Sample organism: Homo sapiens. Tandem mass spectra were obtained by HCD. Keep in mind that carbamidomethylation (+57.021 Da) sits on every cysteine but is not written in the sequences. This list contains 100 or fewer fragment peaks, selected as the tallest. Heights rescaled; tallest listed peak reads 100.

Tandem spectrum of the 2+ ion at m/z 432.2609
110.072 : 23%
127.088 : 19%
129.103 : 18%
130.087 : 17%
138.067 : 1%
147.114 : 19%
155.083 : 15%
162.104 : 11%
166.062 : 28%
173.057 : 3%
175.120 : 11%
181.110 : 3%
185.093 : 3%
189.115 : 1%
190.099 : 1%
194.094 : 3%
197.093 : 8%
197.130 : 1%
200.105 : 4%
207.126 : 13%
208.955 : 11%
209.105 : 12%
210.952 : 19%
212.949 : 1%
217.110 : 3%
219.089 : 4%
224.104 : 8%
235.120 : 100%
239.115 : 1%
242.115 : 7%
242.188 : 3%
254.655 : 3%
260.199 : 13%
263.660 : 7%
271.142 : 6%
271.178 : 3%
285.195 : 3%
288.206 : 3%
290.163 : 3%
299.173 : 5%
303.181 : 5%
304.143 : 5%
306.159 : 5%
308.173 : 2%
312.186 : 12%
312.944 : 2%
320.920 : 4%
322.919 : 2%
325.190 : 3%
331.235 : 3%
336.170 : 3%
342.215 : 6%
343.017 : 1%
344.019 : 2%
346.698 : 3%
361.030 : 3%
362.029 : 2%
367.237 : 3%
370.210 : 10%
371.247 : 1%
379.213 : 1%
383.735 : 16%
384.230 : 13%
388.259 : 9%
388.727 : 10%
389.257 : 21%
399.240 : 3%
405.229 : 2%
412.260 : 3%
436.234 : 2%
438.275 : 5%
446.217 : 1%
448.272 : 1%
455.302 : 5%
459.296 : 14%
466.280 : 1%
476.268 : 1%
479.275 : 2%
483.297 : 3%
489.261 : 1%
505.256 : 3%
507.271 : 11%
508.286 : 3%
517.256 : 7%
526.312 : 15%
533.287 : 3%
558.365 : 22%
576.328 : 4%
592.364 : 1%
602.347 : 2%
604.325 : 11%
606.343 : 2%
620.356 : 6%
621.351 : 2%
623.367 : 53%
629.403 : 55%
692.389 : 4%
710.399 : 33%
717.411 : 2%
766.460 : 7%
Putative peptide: PHAVAGALK
Estimated confidence: 99%
Error: +5.5 ppm | Cleavages seen: 8 of 8 | Stretches of unproven order: none
What each peak is: {"110.072": "imm(H)", "129.103": "y1-H2O", "130.087": "y1-NH3", "147.114": "y1", "200.105": "int AGA", "207.126": "a2", "217.110": "b2-H2O", "235.120": "b2", "242.188": "y2-H2O", "260.199": "y2", "299.173": "int AVAG", "306.159": "b3", "308.173": "int HAV", "331.235": "y3", "379.213": "int HAVA", "383.735": "y8^2", "388.259": "y4", "405.229": "b4", "448.272": "a5", "459.296": "y5", "476.268": "b5", "533.287": "b6", "558.365": "y6", "576.328": "a7", "604.325": "b7", "629.403": "y7", "717.411": "b8", "766.460": "y8"}